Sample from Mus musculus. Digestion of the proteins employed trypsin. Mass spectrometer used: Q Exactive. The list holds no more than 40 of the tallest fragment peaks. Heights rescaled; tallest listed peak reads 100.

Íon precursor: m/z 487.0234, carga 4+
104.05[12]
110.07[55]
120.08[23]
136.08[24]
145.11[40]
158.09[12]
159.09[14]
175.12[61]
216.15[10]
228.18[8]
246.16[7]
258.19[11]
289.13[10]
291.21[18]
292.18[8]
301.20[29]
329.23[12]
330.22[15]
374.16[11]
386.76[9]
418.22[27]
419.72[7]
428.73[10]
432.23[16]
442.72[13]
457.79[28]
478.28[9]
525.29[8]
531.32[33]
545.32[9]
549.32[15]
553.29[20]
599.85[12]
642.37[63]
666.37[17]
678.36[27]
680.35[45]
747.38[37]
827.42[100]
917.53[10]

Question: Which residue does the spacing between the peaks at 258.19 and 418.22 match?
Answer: A gap of 160.03 fits cysteine (C) with carbamidomethylation, residue mass 160.03.

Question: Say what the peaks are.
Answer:
- y1, 175.12
- y2, 246.16
- y3, 432.23
- y4, 545.32
- y5, 642.37
- y6++, 457.79
- y7++, 531.32
- y8++, 599.85
- b1, 258.19
- b2, 418.22
- b5, 747.38
- b6++, 442.72
- y1-NH3, 158.09
- immonium H, 110.07
- immonium F, 120.08
- immonium W, 159.09
- intact tag, 145.11

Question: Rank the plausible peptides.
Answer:
* (itraq4)-IC(cam)LTDHFK(itraq4)PLWAR, secure, 99%

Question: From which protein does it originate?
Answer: Ubiquitin-fold modifier-conjugating enzyme 1 (Ufc1, Q9CR09), residues 115 to 127.

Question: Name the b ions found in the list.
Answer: b1, b2, b5 and b6.